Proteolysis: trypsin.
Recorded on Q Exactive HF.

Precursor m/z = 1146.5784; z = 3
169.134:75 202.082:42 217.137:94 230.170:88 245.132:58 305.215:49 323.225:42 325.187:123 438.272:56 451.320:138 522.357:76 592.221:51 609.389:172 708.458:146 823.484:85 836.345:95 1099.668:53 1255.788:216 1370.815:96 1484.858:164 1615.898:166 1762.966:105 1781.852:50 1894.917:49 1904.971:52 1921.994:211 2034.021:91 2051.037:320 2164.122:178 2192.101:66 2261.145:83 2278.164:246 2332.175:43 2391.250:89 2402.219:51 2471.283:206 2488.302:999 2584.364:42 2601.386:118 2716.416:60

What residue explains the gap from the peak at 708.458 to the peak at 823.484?
They sit 115.026 apart, and that matches aspartate (D) (residue mass 115.027).

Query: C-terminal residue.
K (lysine).

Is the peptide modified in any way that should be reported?
Yes, this peptide has carbamidomethylation on C15, a TMTpro tag on K20 and a TMTpro tag on K25.

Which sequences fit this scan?
LMSSNSTDLPLNIEC(+57.02)FMNDK(+304.21)DVSAK(+304.21), probability 0.99

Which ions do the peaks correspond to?
202.082: internal SN, 217.137: a2, 245.132: b2, 305.215: intact tag, 325.187: internal PLN, 438.272: internal LPLN, 451.320: y1, 522.357: y2, 609.389: y3, 708.458: y4, 823.484: y5, 836.345: b8, 1255.788: y6, 1370.815: y7, 1484.858: y8, 1615.898: y9, 1762.966: y10, 1904.971: y11-H2O, 2034.021: y12-H2O, 2261.145: y14-H2O, 2471.283: y16-H2O, 2584.364: y17-H2O

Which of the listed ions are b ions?
b2 and b8.